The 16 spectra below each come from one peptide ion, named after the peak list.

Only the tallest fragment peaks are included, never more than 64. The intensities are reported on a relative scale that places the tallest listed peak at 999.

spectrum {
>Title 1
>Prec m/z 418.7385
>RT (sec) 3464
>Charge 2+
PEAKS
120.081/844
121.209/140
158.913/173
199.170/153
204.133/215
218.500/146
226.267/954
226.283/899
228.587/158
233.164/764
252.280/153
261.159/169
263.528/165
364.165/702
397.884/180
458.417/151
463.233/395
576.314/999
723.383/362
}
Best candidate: LFIVC[Carbamidomethyl]GK
Confidence in the match: 0.99
Modifications: carbamidomethylation on C5; Observed mass: 835.462 Da; Residues whose order the peaks leave open: G6-K7
Labelled peaks: 576.314 is y5, 120.081 is immonium F, 233.164 is a2, 364.165 is y3, 463.233 is y4, 723.383 is y6, 204.133 is y2, 261.159 is b2

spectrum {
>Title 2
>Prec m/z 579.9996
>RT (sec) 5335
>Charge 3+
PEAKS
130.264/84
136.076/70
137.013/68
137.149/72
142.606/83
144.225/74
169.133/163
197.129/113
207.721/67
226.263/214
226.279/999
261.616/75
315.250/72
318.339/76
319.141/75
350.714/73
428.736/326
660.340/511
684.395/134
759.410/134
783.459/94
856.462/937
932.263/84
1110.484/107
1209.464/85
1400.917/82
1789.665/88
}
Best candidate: LGLESLAVVPVSQAQAR
Confidence in the match: 0.90
Modifications: none; Species: Chlamydomonas reinhardtii; Observed mass: 1736.977 Da; Residues whose order the peaks leave open: L1-A7, S12-R17
Labelled peaks: 856.462 is y8, 660.340 is y6, 428.736 is y8²⁺, 169.133 is internal VP-CO, 759.410 is y7, 684.395 is b7, 197.129 is internal VP, 783.459 is b8

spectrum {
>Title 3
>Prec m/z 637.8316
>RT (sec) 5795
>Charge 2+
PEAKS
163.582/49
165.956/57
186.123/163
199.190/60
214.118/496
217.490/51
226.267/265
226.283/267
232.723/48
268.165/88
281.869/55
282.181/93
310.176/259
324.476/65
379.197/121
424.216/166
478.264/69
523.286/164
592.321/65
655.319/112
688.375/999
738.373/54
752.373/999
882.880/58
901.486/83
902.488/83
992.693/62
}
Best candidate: [Gln->pyro-Glu]-QVVNVPSFM[Oxidation]VR
Confidence in the match: 0.90
Modifications: cyclisation to pyroglutamate on the N-terminus and oxidation on M9; Observed mass: 1273.649 Da; Residues whose order the peaks leave open: Q1-V3, S7-R11
Labelled peaks: 688.375 is y6-CH4SO, 752.373 is y6, 310.176 is b3, 424.216 is b4, 523.286 is b5, 655.319 is y5, 282.181 is a3, 902.488 is y8-CH4SO isotope, 901.486 is y8-CH4SO

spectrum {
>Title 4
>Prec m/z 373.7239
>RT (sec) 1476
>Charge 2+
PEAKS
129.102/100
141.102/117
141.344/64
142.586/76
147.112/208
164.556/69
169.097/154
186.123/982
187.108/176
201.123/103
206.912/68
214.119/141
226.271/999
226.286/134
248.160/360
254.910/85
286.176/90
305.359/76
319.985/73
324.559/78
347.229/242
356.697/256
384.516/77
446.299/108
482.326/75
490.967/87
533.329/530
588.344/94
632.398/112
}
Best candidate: NVSVVTK
Confidence in the match: 0.99
Modifications: none; Species: Chlamydomonas reinhardtii; Observed mass: 745.433 Da; Residues whose order the peaks leave open: none
Labelled peaks: 186.123 is a2, 533.329 is y5, 248.160 is y2, 347.229 is y3, 147.112 is y1, 187.108 is internal VS, 169.097 is internal VS-H2O, 214.119 is b2, 632.398 is y6, 446.299 is y4, 201.123 is internal VT, 129.102 is y1-H2O, 286.176 is internal VSV

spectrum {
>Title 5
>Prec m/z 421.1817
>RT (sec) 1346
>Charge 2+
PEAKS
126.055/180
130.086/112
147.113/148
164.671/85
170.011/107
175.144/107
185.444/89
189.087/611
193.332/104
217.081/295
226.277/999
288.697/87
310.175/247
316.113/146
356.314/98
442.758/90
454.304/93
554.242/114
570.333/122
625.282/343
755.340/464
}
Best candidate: SEADEYK
Confidence in the match: 0.98
Modifications: none; Observed mass: 840.349 Da; Residues whose order the peaks leave open: S1-E2, D4-E5
Labelled peaks: 189.087 is a2, 625.282 is y5, 217.081 is b2, 310.175 is y2, 147.113 is y1, 316.113 is internal EAD, 554.242 is y4, 130.086 is y1-NH3

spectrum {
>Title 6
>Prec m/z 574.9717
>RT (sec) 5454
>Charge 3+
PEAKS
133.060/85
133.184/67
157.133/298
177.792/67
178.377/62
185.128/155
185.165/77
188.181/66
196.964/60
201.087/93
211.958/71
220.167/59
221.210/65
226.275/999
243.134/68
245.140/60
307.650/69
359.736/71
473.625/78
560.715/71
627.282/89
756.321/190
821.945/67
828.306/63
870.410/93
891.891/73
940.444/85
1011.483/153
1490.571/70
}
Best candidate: ALTAELLAALEEGHER
Confidence in the match: 0.90
Modifications: none; Species: Chlamydomonas reinhardtii; Observed mass: 1721.893 Da; Residues whose order the peaks leave open: A1-L2, T3-L7, A9-L10, E12-R16
Labelled peaks: 157.133 is a2, 756.321 is y6, 185.128 is b2, 1011.483 is y9, 627.282 is y5, 940.444 is y8

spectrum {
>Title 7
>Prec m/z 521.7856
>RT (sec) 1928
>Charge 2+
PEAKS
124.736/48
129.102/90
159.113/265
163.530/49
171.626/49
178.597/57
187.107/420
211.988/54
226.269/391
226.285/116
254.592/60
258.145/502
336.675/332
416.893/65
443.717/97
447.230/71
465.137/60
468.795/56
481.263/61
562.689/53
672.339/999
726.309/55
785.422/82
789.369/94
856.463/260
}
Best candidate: SVALPQGSQR
Confidence in the match: 0.90
Modifications: none; Species: Chlamydomonas reinhardtii; Observed mass: 1041.557 Da; Residues whose order the peaks leave open: S1-V2, P5-Q6, G7-R10
Labelled peaks: 672.339 is y6, 258.145 is b3, 187.107 is b2, 336.675 is y6²⁺, 159.113 is a2, 856.463 is y8, 785.422 is y7, 447.230 is y4

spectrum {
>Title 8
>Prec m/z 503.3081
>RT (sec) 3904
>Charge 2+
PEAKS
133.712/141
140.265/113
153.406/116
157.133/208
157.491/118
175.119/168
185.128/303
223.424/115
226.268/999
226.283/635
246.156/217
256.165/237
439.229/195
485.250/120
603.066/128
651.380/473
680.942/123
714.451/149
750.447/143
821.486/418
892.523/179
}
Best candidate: LAAVLVYTR
Confidence in the match: 0.99
Modifications: none; Species: Chlamydomonas reinhardtii; Observed mass: 1004.602 Da; Residues whose order the peaks leave open: L5-V6, Y7-T8
Labelled peaks: 651.380 is y5, 821.486 is y7, 185.128 is b2, 256.165 is b3, 157.133 is a2, 439.229 is y3, 892.523 is y8, 175.119 is y1, 750.447 is y6

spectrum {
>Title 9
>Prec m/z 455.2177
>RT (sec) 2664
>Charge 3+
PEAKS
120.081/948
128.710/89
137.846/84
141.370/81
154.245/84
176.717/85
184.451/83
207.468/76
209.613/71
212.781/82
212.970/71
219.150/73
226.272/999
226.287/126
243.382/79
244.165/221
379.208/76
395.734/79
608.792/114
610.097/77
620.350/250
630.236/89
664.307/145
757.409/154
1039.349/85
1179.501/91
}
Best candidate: FDDQTHGFVAAR
Confidence in the match: 0.90
Modifications: none; Observed mass: 1362.631 Da; Residues whose order the peaks leave open: D2-T5, G7-R12
Labelled peaks: 120.081 is immonium F, 620.350 is y6, 757.409 is y7, 608.792 is y11²⁺, 379.208 is y7²⁺

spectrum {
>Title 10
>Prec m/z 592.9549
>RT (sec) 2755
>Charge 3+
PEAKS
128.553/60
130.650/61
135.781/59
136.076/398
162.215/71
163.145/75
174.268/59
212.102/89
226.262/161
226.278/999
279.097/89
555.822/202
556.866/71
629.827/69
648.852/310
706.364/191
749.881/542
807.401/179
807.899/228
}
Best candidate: YDSDGEEVGVAVRPGAR
Confidence in the match: 0.90
Modifications: none; Species: Chlamydomonas reinhardtii; Observed mass: 1775.843 Da; Residues whose order the peaks leave open: G5-E6, E7-R17
Labelled peaks: 749.881 is y15²⁺, 136.076 is immonium Y, 648.852 is y13²⁺, 807.899 is y16²⁺ isotope, 555.822 is y11²⁺, 706.364 is y14²⁺, 807.401 is y16²⁺, 279.097 is b2

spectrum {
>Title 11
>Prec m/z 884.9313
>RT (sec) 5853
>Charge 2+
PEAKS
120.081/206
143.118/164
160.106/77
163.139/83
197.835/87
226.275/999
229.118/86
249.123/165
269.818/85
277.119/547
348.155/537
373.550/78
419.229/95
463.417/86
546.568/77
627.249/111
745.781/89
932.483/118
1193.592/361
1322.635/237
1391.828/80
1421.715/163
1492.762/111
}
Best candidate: FEAVEGGFNC[Carbamidomethyl]ALDLVK
Confidence in the match: 0.90
Modifications: carbamidomethylation on C10; Species: Chlamydomonas reinhardtii; Observed mass: 1767.848 Da; Residues whose order the peaks leave open: F1-E2, G6-F8, N9-K16
Labelled peaks: 277.119 is b2, 348.155 is b3, 1193.592 is y11, 1322.635 is y12, 120.081 is immonium F, 249.123 is a2, 1421.715 is y13, 932.483 is y8, 1492.762 is y14, 229.118 is internal VE

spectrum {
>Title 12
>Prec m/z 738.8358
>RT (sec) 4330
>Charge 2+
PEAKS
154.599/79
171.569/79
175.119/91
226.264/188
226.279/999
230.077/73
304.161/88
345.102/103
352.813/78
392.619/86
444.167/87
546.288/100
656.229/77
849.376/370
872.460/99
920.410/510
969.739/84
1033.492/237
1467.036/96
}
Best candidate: VDNDIAGMDLEER
Confidence in the match: 0.99
Modifications: none; Species: Chlamydomonas reinhardtii; Observed mass: 1475.657 Da; Residues whose order the peaks leave open: V1-D4, G7-D9, L10-E11
Labelled peaks: 920.410 is y8, 849.376 is y7, 1033.492 is y9, 345.102 is internal DND, 546.288 is y4, 175.119 is y1, 304.161 is y2, 444.167 is b4, 230.077 is internal DN

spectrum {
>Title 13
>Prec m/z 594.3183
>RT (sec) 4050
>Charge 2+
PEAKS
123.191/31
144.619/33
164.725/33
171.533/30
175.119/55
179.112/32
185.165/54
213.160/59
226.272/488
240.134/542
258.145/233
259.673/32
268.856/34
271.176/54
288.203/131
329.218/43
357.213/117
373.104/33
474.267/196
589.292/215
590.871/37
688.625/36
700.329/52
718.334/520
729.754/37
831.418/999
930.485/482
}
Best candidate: GSLVLEDGELR
Confidence in the match: 0.99
Modifications: none; Species: Chlamydomonas reinhardtii; Observed mass: 1186.622 Da; Residues whose order the peaks leave open: G1-L3, G8-E9
Labelled peaks: 831.418 is y7, 240.134 is b3-H2O, 718.334 is y6, 930.485 is y8, 258.145 is b3, 589.292 is y5, 474.267 is y4, 288.203 is y2, 357.213 is b4, 213.160 is internal LV, 175.119 is y1, 185.165 is internal LV-CO, 271.176 is y2-NH3, 700.329 is y6-H2O, 329.218 is a4

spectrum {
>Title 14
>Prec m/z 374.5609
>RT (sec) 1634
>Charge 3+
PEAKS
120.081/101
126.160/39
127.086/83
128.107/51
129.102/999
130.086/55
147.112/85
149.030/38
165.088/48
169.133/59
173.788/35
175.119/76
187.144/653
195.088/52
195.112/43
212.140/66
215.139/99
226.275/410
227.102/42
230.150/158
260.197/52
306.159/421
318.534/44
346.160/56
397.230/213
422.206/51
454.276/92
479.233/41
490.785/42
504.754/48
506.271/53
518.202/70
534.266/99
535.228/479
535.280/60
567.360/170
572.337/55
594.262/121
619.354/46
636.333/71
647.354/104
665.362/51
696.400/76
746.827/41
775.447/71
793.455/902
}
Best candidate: VTKPELGHLK
Confidence in the match: 0.99
Modifications: none; Species: Chlamydomonas reinhardtii; Observed mass: 1120.661 Da; Residues whose order the peaks leave open: V1-K3, G7-H8
Labelled peaks: 129.102 is y1-H2O, 793.455 is y7, 397.230 is y7²⁺, 567.360 is y5, 647.354 is internal PELGHL, 534.266 is internal PELGH, 454.276 is y4, 147.112 is y1, 696.400 is y6, 775.447 is y7-H2O, 130.086 is y1-NH3, 260.197 is y2

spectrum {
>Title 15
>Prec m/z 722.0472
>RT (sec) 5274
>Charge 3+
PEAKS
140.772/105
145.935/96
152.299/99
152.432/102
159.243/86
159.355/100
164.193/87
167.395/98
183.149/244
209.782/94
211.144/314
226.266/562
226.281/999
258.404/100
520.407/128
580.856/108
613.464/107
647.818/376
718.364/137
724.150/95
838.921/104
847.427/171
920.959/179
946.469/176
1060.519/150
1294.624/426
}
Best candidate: IPLFSAAGLPHNDIAAQIC[Carbamidomethyl]R
Confidence in the match: 0.90
Modifications: carbamidomethylation on C19; Species: Chlamydomonas reinhardtii; Observed mass: 2163.120 Da; Residues whose order the peaks leave open: I1-P2, S5-L9, P10-H11, D13-I14, A15-R20
Labelled peaks: 1294.624 is y11, 647.818 is y11²⁺, 211.144 is b2, 183.149 is a2, 920.959 is y17²⁺, 946.469 is y8, 847.427 is y16²⁺, 1060.519 is y9, 718.364 is y6

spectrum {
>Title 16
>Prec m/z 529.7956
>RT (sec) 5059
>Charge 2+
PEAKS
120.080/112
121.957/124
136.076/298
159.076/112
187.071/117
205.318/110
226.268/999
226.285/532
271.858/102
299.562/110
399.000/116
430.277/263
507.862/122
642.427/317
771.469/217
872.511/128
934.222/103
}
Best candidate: DATELVAALR
Confidence in the match: 0.90
Modifications: none; Species: Chlamydomonas reinhardtii; Observed mass: 1057.577 Da; Residues whose order the peaks leave open: D1-A2, L5-V6, A7-R10
Labelled peaks: 642.427 is y6, 430.277 is y4, 771.469 is y7, 872.511 is y8, 187.071 is b2, 159.076 is a2

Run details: Species in the dataset: Synechocystis sp. PCC 6803 and Chlamydomonas reinhardtii. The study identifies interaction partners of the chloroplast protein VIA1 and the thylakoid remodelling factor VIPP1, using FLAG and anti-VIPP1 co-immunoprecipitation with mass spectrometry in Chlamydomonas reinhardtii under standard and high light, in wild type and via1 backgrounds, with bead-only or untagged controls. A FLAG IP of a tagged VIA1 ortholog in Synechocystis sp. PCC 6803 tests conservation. Sample conditions: extract: co-immunoprecipitation eluate, in-gel trypsin digest. Proteins were digested with trypsin. Fragmentation mode: HCD.